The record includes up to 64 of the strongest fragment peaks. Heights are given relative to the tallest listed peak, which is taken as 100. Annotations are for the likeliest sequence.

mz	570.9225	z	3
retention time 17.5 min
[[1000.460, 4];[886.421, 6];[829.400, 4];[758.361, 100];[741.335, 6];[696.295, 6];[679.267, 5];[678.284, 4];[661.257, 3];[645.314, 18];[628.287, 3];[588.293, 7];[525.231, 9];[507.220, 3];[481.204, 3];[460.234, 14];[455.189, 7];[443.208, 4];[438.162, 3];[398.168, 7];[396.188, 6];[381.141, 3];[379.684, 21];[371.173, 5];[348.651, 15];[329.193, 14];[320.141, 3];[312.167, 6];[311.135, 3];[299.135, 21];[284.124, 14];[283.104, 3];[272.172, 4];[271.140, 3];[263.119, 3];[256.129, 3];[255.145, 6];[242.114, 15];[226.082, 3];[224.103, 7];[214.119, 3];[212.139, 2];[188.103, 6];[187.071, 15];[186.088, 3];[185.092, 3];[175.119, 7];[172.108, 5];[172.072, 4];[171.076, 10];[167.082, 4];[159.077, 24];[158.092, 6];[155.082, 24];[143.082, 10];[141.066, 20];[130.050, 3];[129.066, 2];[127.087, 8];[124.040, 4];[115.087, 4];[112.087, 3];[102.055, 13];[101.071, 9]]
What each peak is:
* 175.119 = y1 +R
* 272.172 = y2 +P
* 329.193 = y3 +G
* 460.234 = y4 +M
* 588.293 = y5 +Q
* 645.314 = y6 +G
* 758.361 = y7 +P[Oxidation]
* 379.684 = y7++
* 829.400 = y8 +A
* 886.421 = y9 +G
* 1000.460 = y10 +N
* 187.071 = b2 +GE
* 284.124 = b3 +P
* 525.231 = b6 +GSP
* 158.092 = y1-NH3
* 255.145 = y2-NH3
* 312.167 = y3-NH3
* 443.208 = y4-NH3
* 628.287 = y6-NH3
* 741.335 = y7-NH3
* 371.173 = y7-NH3++
* 507.220 = b6-H2O
* 159.077 = a2
* 256.129 = a3
* 127.087 = internal PG-CO
* 129.066 = internal GA
* 143.082 = internal P[Oxidation]G-CO
* 155.082 = internal PG
* 167.082 = internal SP-H2O
* 171.076 = internal P[Oxidation]G
* 172.072 = internal NG
* 185.092 = internal SP
* 186.088 = internal GQ
* 224.103 = internal PGS-H2O
* 242.114 = internal PGS
* 299.135 = internal P[Oxidation]GQ
* 396.188 = internal PGSPG
* 398.168 = internal PGEN
* 455.189 = internal PGENG
* 101.071 = imm(Q)
* 102.055 = imm(E)
* 112.087 = imm(R-NH3)
Assignment: GEPGSPGENGAP[Oxidation]GQMGPR (confidence 99%)
PTMs: oxidation on P12
Chemical formula: C68H107N23O27S
Precursor error: +1.7 ppm
Backbone bonds with an ion: 13 of 17
Protein match: Collagen alpha-1(I) chain (COL1A1, P02452)
Residues: 287-304
Species: Homo sapiens
Order not fixed by the main ion series: G1-E2, G4-P6, G7-E8

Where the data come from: Sample species: Homo sapiens. The sample: material: Achilles tendon; extract: fascicle (laser capture). The digestion used trypsin. Mass spectrometer used: Q Exactive.